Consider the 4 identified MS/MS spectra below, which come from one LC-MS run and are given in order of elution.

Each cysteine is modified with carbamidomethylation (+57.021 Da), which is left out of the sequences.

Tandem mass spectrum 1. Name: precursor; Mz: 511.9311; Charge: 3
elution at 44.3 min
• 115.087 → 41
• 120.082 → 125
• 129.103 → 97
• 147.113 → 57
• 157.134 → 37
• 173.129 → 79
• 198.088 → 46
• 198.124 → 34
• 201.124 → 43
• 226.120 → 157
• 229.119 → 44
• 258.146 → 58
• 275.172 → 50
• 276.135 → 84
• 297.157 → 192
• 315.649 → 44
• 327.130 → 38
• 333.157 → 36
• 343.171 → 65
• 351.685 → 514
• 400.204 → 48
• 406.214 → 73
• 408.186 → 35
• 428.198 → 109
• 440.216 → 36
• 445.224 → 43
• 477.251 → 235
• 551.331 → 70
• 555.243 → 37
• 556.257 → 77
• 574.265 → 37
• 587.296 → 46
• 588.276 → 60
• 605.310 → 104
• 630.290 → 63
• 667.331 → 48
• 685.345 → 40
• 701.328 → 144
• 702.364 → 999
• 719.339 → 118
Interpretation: LDFQGSAIPQAMQK
Assignment confidence: near certain
Runners-up: -
Backbone bonds with an ion: 8 of 13
Matched peaks: y1 (147.113) | y2 (275.172) | y3 (406.214) | y4 (477.251) | y5 (605.310) | y6 (702.364) | y6(2+) (351.685) | b2 (229.119) | b7 (719.339) | y1-H2O (129.103) | y2-NH3 (258.146) | y6-NH3(2+) (343.171) | b6-H2O (630.290) | b7-H2O (701.328) | a2 (201.124) | int. PQ-CO (198.124) | int. PQ (226.120) | int. FQ (276.135) | int. PQA (297.157) | int. FQG (333.157) | int. PQAM (428.198) | int. PQAMQ (556.257) | immonium F (120.082)

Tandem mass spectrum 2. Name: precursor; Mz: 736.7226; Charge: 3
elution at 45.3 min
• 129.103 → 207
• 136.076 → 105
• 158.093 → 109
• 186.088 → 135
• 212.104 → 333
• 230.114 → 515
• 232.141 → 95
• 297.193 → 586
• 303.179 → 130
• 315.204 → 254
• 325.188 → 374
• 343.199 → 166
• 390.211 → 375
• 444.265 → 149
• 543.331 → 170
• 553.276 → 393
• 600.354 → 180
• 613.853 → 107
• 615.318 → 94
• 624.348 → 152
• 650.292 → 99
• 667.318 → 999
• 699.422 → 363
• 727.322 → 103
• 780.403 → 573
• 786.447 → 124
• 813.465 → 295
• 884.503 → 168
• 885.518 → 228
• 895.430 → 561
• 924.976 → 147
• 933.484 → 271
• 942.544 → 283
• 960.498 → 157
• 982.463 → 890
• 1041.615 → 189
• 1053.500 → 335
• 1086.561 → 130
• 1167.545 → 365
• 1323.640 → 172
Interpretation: LVRNRFVGVNASDINYSAGR
Assignment confidence: very likely
Runners-up: -
Backbone bonds with an ion: 11 of 19
Matched peaks: y2 (232.141) | y3 (303.179) | y4 (390.211) | y5 (553.276) | y6 (667.318) | y7 (780.403) | y8 (895.430) | y9 (982.463) | y10 (1053.500) | y11 (1167.545) | y13 (1323.640) | y1-NH3 (158.093) | y6-NH3 (650.292) | int. NA (186.088) | immonium Y (136.076)

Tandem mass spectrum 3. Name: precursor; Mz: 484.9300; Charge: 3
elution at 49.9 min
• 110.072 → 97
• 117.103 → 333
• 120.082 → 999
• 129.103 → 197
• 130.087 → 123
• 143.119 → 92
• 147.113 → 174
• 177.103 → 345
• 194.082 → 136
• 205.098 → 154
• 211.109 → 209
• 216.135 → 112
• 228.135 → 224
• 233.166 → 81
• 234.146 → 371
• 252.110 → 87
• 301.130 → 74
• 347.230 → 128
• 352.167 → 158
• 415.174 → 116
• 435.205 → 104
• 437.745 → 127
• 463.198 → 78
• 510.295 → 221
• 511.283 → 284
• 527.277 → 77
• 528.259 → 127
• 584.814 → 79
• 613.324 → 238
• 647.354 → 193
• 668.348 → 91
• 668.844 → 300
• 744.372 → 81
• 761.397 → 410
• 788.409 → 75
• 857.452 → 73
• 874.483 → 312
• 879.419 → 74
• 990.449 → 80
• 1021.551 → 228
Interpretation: VQGFFLNHYLSK
Assignment confidence: near certain
Runners-up: -
Backbone bonds with an ion: 10 of 11
Matched peaks: y1 (147.113) | y2 (234.146) | y3 (347.230) | y4 (510.295) | y5 (647.354) | y6 (761.397) | y7 (874.483) | y7(2+) (437.745) | y8 (1021.551) | y8(2+) (511.283) | y9(2+) (584.814) | y10(2+) (613.324) | b2 (228.135) | y1-H2O (129.103) | y1-NH3 (130.087) | y2-H2O (216.135) | y6-NH3 (744.372) | y7-NH3 (857.452) | y11-H2O(2+) (668.348) | y11-NH3(2+) (668.844) | b2-NH3 (211.109) | b7-H2O (788.409) | int. GF-CO (177.103) | int. GF (205.098) | int. NH (252.110) | int. HY (301.130) | int. GFF (352.167) | int. NHY (415.174) | int. LNHY (528.259) | immonium H (110.072) | immonium F (120.082)

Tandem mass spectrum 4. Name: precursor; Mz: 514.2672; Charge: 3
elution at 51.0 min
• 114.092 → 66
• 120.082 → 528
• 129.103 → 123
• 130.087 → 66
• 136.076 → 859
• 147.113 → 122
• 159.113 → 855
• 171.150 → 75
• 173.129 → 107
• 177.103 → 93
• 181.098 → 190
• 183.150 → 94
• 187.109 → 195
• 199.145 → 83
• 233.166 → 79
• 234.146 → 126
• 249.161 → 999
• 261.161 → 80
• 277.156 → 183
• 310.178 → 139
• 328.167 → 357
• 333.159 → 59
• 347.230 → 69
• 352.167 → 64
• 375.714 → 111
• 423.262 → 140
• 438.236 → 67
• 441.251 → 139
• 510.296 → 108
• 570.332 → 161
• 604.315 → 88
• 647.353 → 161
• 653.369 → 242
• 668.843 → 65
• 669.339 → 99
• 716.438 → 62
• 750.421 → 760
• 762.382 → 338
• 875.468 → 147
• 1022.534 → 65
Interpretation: SVQGFFLN(deam)HYLSK
Assignment confidence: near certain
Runners-up: -
Backbone bonds with an ion: 9 of 12
Matched peaks: y1 (147.113) | y2 (234.146) | y3 (347.230) | y4 (510.296) | y5 (647.353) | y6 (762.382) | y7 (875.468) | y7(2+) (438.236) | y8 (1022.534) | b2 (187.109) | y1-H2O (129.103) | y1-NH3 (130.087) | y11-H2O(2+) (668.843) | y11-NH3(2+) (669.339) | a2 (159.113) | int. FL-CO (233.166) | int. YL-CO (249.161) | int. FL (261.161) | int. YL (277.156) | int. QGF (333.159) | int. GFF (352.167) | immonium F (120.082) | immonium Y (136.076)

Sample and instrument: Species sampled: Homo sapiens. For these spectra the fragmentation method was HCD.